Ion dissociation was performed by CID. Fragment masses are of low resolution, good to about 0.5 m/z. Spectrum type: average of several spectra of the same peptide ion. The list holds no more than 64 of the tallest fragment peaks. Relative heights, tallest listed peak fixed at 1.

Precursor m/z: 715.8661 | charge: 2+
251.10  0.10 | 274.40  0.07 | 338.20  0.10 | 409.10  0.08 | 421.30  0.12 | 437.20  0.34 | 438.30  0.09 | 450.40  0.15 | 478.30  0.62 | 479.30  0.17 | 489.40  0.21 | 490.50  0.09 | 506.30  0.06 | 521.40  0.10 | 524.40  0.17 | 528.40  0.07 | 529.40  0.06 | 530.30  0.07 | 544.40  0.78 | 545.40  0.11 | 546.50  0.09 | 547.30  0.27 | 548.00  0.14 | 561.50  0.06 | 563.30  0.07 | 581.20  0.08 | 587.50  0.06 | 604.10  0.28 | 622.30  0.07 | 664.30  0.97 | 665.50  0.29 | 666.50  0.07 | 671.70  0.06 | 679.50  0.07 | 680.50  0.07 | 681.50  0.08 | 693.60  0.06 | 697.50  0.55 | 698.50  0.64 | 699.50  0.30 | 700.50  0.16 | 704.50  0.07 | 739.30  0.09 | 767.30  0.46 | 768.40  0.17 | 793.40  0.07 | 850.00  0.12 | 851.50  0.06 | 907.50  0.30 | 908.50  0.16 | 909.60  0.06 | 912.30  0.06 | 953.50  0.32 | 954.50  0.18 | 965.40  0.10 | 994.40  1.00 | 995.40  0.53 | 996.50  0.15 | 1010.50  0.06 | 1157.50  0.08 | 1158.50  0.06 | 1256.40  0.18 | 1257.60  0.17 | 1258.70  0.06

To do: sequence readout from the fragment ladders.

The precursor ion (m/z 715.8661, charge 2+) has a neutral mass of 1429.718 Da.

y ladder from the C-terminus, baseline water + proton = 19.018:
y2 274.40: +255.38 = possibly R + V
y3 421.30: +146.90 = tentatively F, or M(+15.99)
y4 478.30: +57.00 = G
y5 664.30: +186.00 = W
y7 907.50: +243.20 = possibly D + K/Q, or E + N, or G + W, or R + S
y8 994.40: +86.90 = S
Mass difference, last y ion to MH+: 436.32 = a gap (residues unknown)

b ladder, read from the N-terminal end, beginning with a proton (1.007):
b? 338.20: +337.19 = a gap (residues unknown)
b? 437.20: +99.00 = V
b? 524.40: +87.20 = S
b? 581.20: +56.80 = G
b? 767.30: +186.10 = W
b? 953.50: +186.20 = W
b? 1010.50: +57.00 = G
b? 1157.50: +147.00 = tentatively F, or M(+15.99)
b? 1256.40: +98.90 = V
Subtracting water and the last b ion from MH+: 156.31 = R

The steps fix <337.19>VSGWWG<147.00>VR, where a mass stands for residues that they leave open.

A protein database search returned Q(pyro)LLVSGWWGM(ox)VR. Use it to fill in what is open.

Q(pyro)LL weighs 337.200, for the gap of 337.19.
M(ox) weighs 147.035, for the gap of 147.00.
Peptide mass: 1429.718 Da (calculated).

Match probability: 99%
Ion assignments: 274.40 is y2, 338.20 is b3, 421.30 is y3, 437.20 is b4, 438.30 is b4 iso1, 478.30 is y4, 479.30 is y4 iso1, 506.30 is b5-H2O, 524.40 is b5, 547.30 is y9(2+), 563.30 is b6-H2O, 581.20 is b6, 604.10 is y10(2+), 664.30 is y5, 767.30 is b7, 768.40 is b7 iso1, 907.50 is y7, 908.50 is y7 iso1, 953.50 is b8, 954.50 is b8 iso1, 994.40 is y8, 995.40 is y8 iso1, 1010.50 is b9, 1157.50 is b10, 1158.50 is b10 iso1, 1256.40 is b11, 1257.60 is b11 iso1